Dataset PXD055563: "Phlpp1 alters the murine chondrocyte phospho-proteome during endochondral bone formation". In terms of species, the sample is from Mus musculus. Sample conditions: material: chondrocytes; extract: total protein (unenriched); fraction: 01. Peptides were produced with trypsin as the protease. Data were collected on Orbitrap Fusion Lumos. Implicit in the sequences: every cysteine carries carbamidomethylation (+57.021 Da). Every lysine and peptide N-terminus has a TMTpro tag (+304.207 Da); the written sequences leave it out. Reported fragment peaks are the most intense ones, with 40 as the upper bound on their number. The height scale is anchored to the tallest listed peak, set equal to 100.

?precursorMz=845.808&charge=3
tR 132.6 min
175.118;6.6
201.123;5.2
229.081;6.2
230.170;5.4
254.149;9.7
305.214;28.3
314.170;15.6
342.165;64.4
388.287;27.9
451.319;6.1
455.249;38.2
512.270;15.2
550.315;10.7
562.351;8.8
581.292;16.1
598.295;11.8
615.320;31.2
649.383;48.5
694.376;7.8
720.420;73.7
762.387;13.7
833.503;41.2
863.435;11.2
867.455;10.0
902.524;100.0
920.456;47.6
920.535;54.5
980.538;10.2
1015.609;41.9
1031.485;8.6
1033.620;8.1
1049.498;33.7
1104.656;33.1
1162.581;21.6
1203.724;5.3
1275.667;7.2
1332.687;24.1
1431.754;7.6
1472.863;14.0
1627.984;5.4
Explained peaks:
y(1) 175.118
y(6) 615.320
y(7) 762.387
y(8) 863.435
y(9) 920.456
y(10) 1049.498
y(11) 1162.581
y(12) 1275.667
y(13) 1332.687
y(14) 1431.754
b(3) 550.315
b(4) 649.383
b(5) 720.420
b(6) 833.503
b(7) 920.535
b(8) 1033.620
b(9) 1104.656
b(10) 1203.724
y(6)-NH3 598.295
y(10)-H2O 1031.485
b(7)-H2O 902.524
b(8)-H2O 1015.609
internal-LS 201.123
tag ion 305.214
Potential peptides: {"STGVALSIAVGLLEGTFPNTGAR": 0.99}
Mods: only the fixed ones
Elemental formula: C106[13C]7H188N28[15N]2O35
Calculated mass: 2534.4029 Da
Explained intensity: 72%
Bond coverage: 16 of 22
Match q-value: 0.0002
Source protein: Protein transport protein Sec23B (Sec23b, Q9D662)
Observed mass: 2534.402 Da
Order not fixed by the main ion series: S1-G3, P18-A22